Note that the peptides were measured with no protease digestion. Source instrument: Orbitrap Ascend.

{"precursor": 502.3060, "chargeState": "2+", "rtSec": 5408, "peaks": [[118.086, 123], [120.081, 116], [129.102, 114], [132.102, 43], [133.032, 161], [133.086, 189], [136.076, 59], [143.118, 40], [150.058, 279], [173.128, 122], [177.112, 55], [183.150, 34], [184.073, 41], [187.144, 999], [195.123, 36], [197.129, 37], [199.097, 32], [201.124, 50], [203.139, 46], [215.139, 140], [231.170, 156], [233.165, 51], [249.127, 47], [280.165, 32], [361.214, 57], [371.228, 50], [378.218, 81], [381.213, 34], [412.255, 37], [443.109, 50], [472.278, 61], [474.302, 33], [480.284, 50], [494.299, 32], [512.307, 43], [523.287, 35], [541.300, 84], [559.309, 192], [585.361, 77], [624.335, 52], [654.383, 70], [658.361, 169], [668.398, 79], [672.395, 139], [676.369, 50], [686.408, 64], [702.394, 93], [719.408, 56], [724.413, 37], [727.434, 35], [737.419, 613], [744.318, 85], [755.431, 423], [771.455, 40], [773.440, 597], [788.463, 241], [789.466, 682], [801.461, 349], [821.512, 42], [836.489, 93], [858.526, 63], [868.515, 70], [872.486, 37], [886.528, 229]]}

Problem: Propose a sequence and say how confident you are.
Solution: TLKELTSLV
Conf.: near certain
Competing matches: none found

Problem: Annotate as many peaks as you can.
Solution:
| m/z | ion |
|---|---|
| 118.086 | y1 |
| 231.170 | y2 |
| 789.466 | y7 |
| 215.139 | b2 |
| 472.278 | b4 |
| 585.361 | b5 |
| 686.408 | b6 |
| 773.440 | b7 |
| 886.528 | b8 |
| 771.455 | y7-H2O |
| 197.129 | b2-H2O |
| 668.398 | b6-H2O |
| 755.431 | b7-H2O |
| 378.218 | b7-H2O++ |
| 868.515 | b8-H2O |
| 187.144 | a2 |
| 858.526 | a8 |
| 173.128 | int(SL-CO) |
| 201.124 | int(SL) |
| 371.228 | int(LKE) |